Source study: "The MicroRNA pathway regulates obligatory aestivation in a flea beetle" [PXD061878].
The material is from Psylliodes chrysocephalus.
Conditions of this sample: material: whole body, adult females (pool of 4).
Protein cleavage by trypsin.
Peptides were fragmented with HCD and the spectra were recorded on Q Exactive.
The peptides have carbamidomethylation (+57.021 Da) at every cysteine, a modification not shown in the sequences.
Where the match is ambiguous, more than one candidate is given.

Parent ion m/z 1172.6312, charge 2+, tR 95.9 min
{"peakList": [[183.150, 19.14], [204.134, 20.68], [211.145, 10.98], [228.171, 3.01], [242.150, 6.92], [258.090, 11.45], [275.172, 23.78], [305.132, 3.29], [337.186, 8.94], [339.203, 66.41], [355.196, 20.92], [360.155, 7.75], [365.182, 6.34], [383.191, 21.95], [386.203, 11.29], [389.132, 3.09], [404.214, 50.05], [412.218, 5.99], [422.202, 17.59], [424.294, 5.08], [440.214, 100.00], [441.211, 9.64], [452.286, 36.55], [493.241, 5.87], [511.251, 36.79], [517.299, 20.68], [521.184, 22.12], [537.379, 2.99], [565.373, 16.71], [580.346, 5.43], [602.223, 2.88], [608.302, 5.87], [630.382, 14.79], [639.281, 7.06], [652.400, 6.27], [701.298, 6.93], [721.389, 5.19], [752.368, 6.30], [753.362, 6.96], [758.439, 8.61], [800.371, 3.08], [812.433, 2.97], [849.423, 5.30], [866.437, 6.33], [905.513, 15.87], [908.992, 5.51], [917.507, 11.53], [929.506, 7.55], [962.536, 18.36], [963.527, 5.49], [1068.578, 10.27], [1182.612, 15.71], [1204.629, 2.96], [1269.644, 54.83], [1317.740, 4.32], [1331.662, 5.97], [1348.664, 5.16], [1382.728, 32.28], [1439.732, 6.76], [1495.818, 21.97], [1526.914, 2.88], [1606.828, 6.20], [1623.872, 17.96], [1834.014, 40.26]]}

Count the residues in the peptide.
Peptide length = 22 residues.

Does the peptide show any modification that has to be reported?
Yes, report cyclisation to pyroglutamate on the N-terminus.

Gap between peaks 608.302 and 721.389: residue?
The residue mass of leucine or isoleucine (L/I) is 113.084, which matches the gap of 113.087.

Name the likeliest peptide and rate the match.
(-17.03)-QGTIGAPIQLLSNYFQLIEAGK
ID confidence: near certain, 99%

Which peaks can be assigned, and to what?
- 183.150: int. PI-CO
- 204.134: y2
- 211.145: int. PI
- 242.150: int. IQ
- 275.172: y3
- 339.203: int. PIQ
- 355.196: a4
- 365.182: b4-H2O
- 383.191: b4
- 386.203: y4-H2O
- 404.214: y4
- 412.218: a5
- 422.202: b5-H2O
- 440.214: b5
- 452.286: int. PIQL
- 493.241: b6-H2O
- 511.251: b6
- 517.299: y5
- 565.373: int. PIQLL
- 608.302: b7
- 630.382: y6
- 652.400: int. PIQLLS
- 721.389: b8
- 758.439: y7
- 812.433: y14++
- 905.513: y8
- 908.992: y16-NH3++
- 917.507: y16++
- 962.536: b10
- 1068.578: y9
- 1182.612: y10
- 1269.644: y11
- 1382.728: y12
- 1495.818: y13
- 1606.828: y14-NH3
- 1623.872: y14
- 1834.014: y16

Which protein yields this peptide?
Piwi (PSYICH_LOCUS14431, A0A9P0D8T4), residues 148 to 169.

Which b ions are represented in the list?
b4, b5, b6, b7, b8 and b10.

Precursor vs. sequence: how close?
Calculated m/z 1172.6310 implies an error of +0.2 ppm.

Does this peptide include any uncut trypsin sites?
No missed sites.